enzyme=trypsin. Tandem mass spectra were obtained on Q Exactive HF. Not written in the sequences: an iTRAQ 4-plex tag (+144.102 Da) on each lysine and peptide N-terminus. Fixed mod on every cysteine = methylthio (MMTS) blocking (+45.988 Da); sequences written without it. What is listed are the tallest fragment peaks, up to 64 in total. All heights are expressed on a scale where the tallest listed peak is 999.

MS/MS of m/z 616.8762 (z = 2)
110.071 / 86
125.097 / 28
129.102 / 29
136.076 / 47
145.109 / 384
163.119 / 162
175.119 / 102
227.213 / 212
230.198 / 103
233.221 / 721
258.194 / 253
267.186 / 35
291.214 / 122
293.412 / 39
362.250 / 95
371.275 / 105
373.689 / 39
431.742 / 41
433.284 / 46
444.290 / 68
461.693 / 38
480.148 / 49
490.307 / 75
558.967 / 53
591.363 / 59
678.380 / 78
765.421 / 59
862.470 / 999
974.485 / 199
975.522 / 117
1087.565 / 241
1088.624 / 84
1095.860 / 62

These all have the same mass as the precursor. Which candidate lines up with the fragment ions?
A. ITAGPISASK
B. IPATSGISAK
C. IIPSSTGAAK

Answer: C
b and y ions matched: 2 for A, 3 for B and 11 for C.

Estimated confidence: 99%
Ion assignments:
m/z 291.214: y1
m/z 362.250: y2
m/z 433.284: y3
m/z 490.307: y4
m/z 591.363: y5
m/z 678.380: y6
m/z 765.421: y7
m/z 862.470: y8
m/z 431.742: y8++
m/z 258.194: b1
m/z 371.275: b2
m/z 230.198: a1
m/z 145.109: tag ion